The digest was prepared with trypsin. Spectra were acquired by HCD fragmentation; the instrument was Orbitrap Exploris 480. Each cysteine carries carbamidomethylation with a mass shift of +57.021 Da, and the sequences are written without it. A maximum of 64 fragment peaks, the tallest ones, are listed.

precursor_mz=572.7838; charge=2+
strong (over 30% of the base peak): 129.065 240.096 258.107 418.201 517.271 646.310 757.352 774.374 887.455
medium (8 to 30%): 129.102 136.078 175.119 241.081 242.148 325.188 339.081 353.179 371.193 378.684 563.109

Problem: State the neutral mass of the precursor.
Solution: It comes to 1143.553 Da, via (m/z − 1.00728) × 2.

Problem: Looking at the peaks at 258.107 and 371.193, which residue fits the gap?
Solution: Observed difference: 113.086. Matching residue: leucine or isoleucine (L/I). Residue mass: 113.084.

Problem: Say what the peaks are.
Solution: {"y1 +R": 175.119, "y4 +GAD": 418.201, "y5 +V": 517.271, "y6 +E": 646.310, "y7 +Q": 774.374, "y8 +I": 887.455, "b2 +EQ": 258.107, "b3 +I": 371.193, "y7-NH3": 757.352, "y7-H2O++": 378.684, "b2-H2O": 240.096, "b2-NH3": 241.081, "b3-H2O": 353.179, "internal GA": 129.065, "internal QI": 242.148}

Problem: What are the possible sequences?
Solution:
1. EQIQEVGADR, probability 0.99